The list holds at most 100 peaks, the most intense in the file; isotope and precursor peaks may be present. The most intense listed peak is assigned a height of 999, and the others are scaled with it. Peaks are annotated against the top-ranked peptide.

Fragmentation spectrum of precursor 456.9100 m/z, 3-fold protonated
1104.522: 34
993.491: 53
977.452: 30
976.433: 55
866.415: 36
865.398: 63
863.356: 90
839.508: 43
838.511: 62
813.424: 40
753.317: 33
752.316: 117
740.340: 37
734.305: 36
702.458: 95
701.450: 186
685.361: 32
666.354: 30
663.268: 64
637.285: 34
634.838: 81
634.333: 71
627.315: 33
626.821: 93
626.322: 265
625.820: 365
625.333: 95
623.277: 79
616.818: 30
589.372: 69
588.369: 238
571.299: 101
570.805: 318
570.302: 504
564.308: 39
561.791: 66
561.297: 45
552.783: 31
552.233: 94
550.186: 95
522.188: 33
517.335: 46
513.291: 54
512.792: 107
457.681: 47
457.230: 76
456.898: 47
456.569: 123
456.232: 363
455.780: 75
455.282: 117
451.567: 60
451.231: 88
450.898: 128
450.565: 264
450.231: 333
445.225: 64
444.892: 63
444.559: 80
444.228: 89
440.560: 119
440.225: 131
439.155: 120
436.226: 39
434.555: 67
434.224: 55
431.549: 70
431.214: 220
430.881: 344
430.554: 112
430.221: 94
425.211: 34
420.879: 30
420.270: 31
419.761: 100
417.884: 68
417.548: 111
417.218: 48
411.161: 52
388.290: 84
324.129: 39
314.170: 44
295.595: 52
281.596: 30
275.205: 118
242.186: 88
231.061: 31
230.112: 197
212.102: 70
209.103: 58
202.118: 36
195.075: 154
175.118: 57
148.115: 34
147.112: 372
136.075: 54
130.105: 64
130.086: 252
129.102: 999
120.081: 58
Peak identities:
129.102  y1-H2O
130.086  y1-NH3
130.105  y1-H2O M+1
147.112  y1
148.115  y1 M+1
202.118  a2
212.102  b2-H2O
230.112  b2
275.205  y2
314.170  int. LAE
324.129  int. DAH
388.290  y3
419.761  y7²⁺
439.155  int. DDAH
451.231  int. HLAE
455.282  y8²⁺
455.780  y8²⁺ M+1
512.792  y9²⁺
513.291  y9²⁺ M+1
517.335  y4
561.297  y10-H2O²⁺
561.791  y10-NH3²⁺
570.302  y10²⁺
570.805  y10²⁺ M+1
588.369  y5
589.372  y5 M+1
625.333  y11-H2O²⁺
625.820  y11-NH3²⁺
626.322  y11-NH3²⁺ M+1
626.821  y11-NH3²⁺ M+2
634.333  y11²⁺
634.838  y11²⁺ M+1
701.450  y6
702.458  y6 M+1
838.511  y7
839.508  y7 M+1
Ranking: {"TQDDAHLAELKK": 0.99}
Modified residues: none
Chemical formula: C58H97N17O21
Calculated mass: 1367.7045 Da
Intensity explained: 52%
Protein: Small ribosomal subunit protein uS19 (rps-15, Q9XVP0)
Organism: Caenorhabditis elegans
Observed mass: 1367.708 Da
Specificity: one end was not made by the enzyme
Residues the ladder does not order: none

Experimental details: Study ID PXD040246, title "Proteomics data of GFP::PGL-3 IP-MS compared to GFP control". Organism of origin: Caenorhabditis elegans. Conditions of this sample: material: embryos; treatment: heat stress (26 °C); extract: GFP-Trap immunoprecipitation. Proteolytic enzyme: trypsin. Acquisition details: instrument Orbitrap Exploris 480, fragmentation HCD.